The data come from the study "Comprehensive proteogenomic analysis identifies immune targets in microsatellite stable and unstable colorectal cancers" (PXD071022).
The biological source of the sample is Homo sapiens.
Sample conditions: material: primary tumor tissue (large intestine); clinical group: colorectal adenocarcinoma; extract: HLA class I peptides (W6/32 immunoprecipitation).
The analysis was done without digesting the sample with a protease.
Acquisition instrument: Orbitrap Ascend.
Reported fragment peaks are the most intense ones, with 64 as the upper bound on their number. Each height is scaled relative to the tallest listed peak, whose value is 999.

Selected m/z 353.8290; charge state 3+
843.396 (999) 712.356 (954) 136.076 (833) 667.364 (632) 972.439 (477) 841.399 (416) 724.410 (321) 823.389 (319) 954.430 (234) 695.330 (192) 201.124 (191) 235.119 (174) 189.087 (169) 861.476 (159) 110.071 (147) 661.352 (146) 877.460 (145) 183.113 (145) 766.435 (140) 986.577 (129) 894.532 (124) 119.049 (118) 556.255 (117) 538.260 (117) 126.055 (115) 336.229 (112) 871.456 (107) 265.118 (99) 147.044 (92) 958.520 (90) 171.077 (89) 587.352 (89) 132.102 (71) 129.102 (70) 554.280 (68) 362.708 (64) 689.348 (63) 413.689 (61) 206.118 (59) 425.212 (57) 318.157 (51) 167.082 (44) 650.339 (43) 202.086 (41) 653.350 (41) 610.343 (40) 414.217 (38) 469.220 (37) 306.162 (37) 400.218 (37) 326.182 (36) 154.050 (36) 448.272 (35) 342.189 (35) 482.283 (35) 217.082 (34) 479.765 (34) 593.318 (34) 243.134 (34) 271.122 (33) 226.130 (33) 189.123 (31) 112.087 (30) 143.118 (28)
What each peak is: {"y2": 306.162, "y3": 469.220, "y4": 556.255, "y5": 712.356, "y6": 843.396, "y7": 972.439, "b2": 217.082, "y5-NH3": 695.330, "y6-NH3^2+": 413.689, "y7-H2O": 954.430, "a2": 189.087, "imm. R-NH3": 112.087, "imm. Y": 136.076}
Leading candidate: SEMRSYRM - confident
Modifications: none
Calculated monoisotopic mass: 1058.4637 Da
Precursor mass error: +1.4 ppm
Share of listed intensity explained: 44%
Backbone bonds with an ion: 6 of 7
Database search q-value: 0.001
Protein: Receptor-type tyrosine-protein phosphatase O (PTPRO, Q16827)
Position in protein: 1169-1176
Species: Homo sapiens
Observed mass: 1058.465 Da
Order not shown by the fragments: R7-M8
Looks chimeric with: YEVGQRHGL/3 at m/z 353.52, with y1 132.102, y2 189.123, y3 326.182, y4 482.283, y5 610.343, y6 667.364, y7 766.435